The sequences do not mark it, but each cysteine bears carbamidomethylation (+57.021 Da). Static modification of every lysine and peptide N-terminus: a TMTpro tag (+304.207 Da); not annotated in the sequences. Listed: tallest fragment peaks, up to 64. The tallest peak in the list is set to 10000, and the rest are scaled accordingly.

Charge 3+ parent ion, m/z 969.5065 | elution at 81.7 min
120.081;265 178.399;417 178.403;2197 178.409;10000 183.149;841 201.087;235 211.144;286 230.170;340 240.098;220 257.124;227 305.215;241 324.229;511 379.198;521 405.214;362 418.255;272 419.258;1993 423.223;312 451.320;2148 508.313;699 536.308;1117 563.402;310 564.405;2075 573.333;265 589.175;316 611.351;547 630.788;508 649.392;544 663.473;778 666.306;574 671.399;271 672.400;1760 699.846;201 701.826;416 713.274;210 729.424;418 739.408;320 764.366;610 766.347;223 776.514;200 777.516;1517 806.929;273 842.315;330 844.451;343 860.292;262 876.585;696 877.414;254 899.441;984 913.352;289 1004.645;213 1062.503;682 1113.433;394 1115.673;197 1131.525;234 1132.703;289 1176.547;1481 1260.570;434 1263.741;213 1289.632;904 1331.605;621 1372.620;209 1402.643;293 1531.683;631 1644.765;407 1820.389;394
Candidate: NPGVGNGDDEAAELMQQVNVLK [highly likely]
Mods: only the fixed ones | Molecular formula: C111[13C]14H206N30[15N]4O42S | Precursor error: -4.3 ppm | Protein: Microtubule-associated protein RP/EB family member 1 (MAPRE1, Q15691) | Position in protein: 183-204 | Measured neutral mass: 2905.498 Da
Assigned peaks: {"whole tag": 305.22, "b1": 419.26, "y1": 451.32, "y2": 564.41, "b3": 573.33, "y3": 663.47, "b4": 672.40, "b5": 729.42, "y4": 777.52, "y5": 876.59, "y6": 1004.65, "y7-NH3": 1115.67, "y7": 1132.70, "y8": 1263.74}

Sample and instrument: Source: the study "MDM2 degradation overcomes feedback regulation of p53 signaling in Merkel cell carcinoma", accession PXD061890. The sample was prepared from Homo sapiens. Protease used: trypsin. Mass spectrometer Orbitrap Fusion Lumos, fragmentation HCD.